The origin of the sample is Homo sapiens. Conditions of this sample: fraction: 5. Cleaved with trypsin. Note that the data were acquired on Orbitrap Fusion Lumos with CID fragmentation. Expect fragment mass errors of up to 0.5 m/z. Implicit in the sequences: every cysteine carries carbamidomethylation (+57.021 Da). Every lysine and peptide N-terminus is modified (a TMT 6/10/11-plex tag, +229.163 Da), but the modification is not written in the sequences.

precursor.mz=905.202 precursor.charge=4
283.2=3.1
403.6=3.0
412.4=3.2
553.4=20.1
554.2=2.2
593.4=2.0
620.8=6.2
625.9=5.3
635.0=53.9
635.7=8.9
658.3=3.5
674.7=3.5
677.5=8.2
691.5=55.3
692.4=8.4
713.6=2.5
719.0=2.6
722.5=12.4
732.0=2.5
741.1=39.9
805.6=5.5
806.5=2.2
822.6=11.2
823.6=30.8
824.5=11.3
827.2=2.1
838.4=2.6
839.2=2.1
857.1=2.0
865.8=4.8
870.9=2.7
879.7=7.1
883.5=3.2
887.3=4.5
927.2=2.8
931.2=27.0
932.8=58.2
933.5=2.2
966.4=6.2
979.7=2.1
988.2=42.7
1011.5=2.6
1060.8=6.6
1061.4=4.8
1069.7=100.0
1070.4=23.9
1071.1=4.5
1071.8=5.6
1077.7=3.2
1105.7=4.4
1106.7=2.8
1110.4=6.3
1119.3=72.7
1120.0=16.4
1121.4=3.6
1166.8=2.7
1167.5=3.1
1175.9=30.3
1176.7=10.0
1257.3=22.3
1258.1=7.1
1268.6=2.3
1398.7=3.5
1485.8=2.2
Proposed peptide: HLLETPGQYLVYNGDLVEYDADHMAQLQR, probable
PTMs: only the fixed ones
Share of listed intensity explained: 77%
Backbone bonds with an ion: 11 of 28
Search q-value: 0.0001
Protein: Exocyst complex component 8 (EXOC8, Q8IYI6)
Location: 174-202
Observed mass: 3616.779 Da
Assignments:
283.2=3.1 <?>
403.6=3.0 <?>
412.4=3.2 <b5++>
553.4=20.1 <b8++>
554.2=2.2 <?>
593.4=2.0 <b3+>
620.8=6.2 <?>
625.9=5.3 <?>
635.0=53.9 <b9++>
635.7=8.9 <?>
658.3=3.5 <?>
674.7=3.5 <?>
677.5=8.2 <?>
691.5=55.3 <b10++>
692.4=8.4 <?>
713.6=2.5 <?>
719.0=2.6 <?>
722.5=12.4 <b4+>
732.0=2.5 <?>
741.1=39.9 <b11++>
805.6=5.5 <b5-H2O+>
806.5=2.2 <b5-H2O+ M+1>
822.6=11.2 <b12++>
823.6=30.8 <b5+>
824.5=11.3 <b5+ M+1>
827.2=2.1 <?>
838.4=2.6 <?>
839.2=2.1 <?>
857.1=2.0 <?>
865.8=4.8 <?>
870.9=2.7 <?>
879.7=7.1 <b13++>
883.5=3.2 <y7+>
887.3=4.5 <?>
927.2=2.8 <?>
931.2=27.0 <y16++>
932.8=58.2 <y24+++>
933.5=2.2 <?>
966.4=6.2 <?>
979.7=2.1 <?>
988.2=42.7 <y17++>
1011.5=2.6 <?>
1060.8=6.6 <?>
1061.4=4.8 <?>
1069.7=100.0 <y9+ or y18++>
1070.4=23.9 <?>
1071.1=4.5 <?>
1071.8=5.6 <b17++>
1077.7=3.2 <a8+>
1105.7=4.4 <b8+>
1106.7=2.8 <b8+ M+1>
1110.4=6.3 <?>
1119.3=72.7 <y19++>
1120.0=16.4 <?>
1121.4=3.6 <?>
1166.8=2.7 <?>
1167.5=3.1 <?>
1175.9=30.3 <y20++>
1176.7=10.0 <?>
1257.3=22.3 <y21++>
1258.1=7.1 <?>
1268.6=2.3 <b9+>
1398.7=3.5 <?>
1485.8=2.2 <?>